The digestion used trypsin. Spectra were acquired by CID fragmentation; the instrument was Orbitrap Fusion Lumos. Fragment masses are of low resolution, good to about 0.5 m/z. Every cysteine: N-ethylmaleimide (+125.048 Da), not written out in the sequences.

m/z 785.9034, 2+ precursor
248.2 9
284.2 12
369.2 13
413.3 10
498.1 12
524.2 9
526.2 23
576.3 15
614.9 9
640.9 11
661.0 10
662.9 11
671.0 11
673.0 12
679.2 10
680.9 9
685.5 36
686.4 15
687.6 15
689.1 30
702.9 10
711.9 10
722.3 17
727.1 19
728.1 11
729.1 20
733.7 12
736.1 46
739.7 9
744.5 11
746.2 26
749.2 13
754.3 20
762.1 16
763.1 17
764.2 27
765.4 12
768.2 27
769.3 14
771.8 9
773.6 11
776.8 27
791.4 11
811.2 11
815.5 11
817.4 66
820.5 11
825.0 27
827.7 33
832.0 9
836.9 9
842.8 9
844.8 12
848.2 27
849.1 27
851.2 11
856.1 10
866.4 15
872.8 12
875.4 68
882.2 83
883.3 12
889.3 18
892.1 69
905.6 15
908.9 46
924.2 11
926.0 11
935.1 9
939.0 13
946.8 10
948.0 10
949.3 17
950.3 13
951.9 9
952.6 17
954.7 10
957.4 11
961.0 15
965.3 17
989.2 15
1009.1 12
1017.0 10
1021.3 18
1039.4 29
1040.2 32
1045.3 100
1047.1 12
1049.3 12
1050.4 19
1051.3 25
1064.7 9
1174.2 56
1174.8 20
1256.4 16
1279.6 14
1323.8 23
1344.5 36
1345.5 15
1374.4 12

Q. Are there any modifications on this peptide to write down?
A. No, none to report.

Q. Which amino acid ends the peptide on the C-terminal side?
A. Lysine [K].

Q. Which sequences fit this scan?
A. ILGLEYGADDYITK
Confidence: very high, 99%

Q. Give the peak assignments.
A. 248.2 y2 | 524.2 y4 | 754.3 y6 | 413.3 y7^2 | 882.2 y8 | 1045.3 y9 | 1174.2 y10 | 1344.5 y12 | 284.2 b3 | 526.2 b5 | 689.1 b6 | 746.2 b7 | 817.4 b8 | 498.1 a5 | 776.8 precursor-18^2 | 883.3 y8 13C | 1345.5 y12 13C

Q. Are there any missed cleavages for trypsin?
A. The peptide contains none.

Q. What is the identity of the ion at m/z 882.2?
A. The peak at m/z 882.2 is the ion y8, which here means the last 8 residues (GADDYITK), charge 1+.

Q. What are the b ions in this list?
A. b3, b5, b6, b7 and b8.